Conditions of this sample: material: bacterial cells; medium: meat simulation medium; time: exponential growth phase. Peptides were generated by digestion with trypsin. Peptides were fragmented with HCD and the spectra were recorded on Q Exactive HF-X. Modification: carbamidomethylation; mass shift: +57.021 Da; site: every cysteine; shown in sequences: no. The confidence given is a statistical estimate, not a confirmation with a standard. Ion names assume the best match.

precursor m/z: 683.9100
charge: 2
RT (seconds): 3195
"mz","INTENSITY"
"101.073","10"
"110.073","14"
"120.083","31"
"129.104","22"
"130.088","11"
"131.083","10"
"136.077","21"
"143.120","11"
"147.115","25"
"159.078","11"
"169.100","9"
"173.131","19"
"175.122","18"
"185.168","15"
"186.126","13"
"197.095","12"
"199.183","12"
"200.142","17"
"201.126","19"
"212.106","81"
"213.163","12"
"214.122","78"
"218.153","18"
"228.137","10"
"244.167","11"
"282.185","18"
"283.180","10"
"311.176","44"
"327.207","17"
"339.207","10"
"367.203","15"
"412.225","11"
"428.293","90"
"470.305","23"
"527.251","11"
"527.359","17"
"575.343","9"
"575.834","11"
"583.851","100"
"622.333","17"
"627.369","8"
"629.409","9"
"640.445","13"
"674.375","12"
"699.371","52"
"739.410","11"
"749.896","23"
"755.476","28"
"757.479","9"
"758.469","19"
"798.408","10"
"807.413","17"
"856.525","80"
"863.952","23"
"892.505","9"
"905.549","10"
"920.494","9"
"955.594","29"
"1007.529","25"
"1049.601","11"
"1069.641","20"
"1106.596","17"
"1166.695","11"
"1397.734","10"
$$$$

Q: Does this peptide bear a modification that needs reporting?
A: The answer is no.

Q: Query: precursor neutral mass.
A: 1365.805 Da, from (m/z − 1.00728) × 2.

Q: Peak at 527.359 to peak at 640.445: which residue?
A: Delta = 113.086; match: leucine or isoleucine (L/I) (residue mass 113.084).

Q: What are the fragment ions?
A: 129.10: y1-H2O | 130.09: y1-NH3 | 147.12: y1 | 173.13: a2 | 200.14: y2-H2O | 201.13: b2 | 218.15: y2 | 282.19: internal PIA | 311.18: internal PNV | 412.23: b4 | 428.29: y4 | 527.25: internal PNVTD | 527.36: y5 | 575.34: y11-NH3++ | 583.85: y11++ | 627.37: y12++ | 640.45: y6 | 755.48: y7 | 856.53: y8 | 955.59: y9 | 1069.64: y10 | 1166.70: y11

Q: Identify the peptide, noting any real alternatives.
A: LSPNVTDIVPIAK
Confidence: high, 99%
Could also be: n/a